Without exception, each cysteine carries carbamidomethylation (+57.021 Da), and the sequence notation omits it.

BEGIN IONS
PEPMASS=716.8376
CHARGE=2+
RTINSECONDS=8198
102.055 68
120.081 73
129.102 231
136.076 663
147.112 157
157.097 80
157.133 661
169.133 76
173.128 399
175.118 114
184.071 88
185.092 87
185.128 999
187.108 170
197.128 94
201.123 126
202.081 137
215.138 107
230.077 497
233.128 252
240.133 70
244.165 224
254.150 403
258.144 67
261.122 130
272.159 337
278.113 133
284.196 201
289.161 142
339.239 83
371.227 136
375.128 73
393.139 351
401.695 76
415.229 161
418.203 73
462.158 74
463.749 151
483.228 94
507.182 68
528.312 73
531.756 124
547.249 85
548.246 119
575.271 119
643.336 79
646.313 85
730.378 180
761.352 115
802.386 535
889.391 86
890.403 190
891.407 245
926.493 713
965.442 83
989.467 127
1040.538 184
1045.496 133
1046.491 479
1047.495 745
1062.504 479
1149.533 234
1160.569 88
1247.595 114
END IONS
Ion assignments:
y1-H2O 129.102
imm. Y 136.076
y1 147.112
a2 202.081
b2 230.077
y2 244.165
b3-H2O 375.128
b3 393.139
y4 415.229
y9(2+) 463.749
b4 507.182
y5 528.312
y6 643.336
y7 730.378
y9 926.493
y10 1040.538
Top hit: NDYNPVSDIGNPK (confidence 0.99)
Mods: none | Theoretical neutral mass: 1431.6630 Da | Mass error: -1.7 ppm | Intensity explained: 29% | From protein: Exportin-2 (TRIADDRAFT_29181, B3S4T6) | Protein positions: 798-810 | Observed mass: 1431.661 Da

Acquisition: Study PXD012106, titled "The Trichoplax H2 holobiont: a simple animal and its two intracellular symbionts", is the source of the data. Taxon: Trichoplax sp. H2. Experimental condition: material: whole animals. For digestion, trypsin was used. MS2 spectra: HCD, acquired on Q Exactive.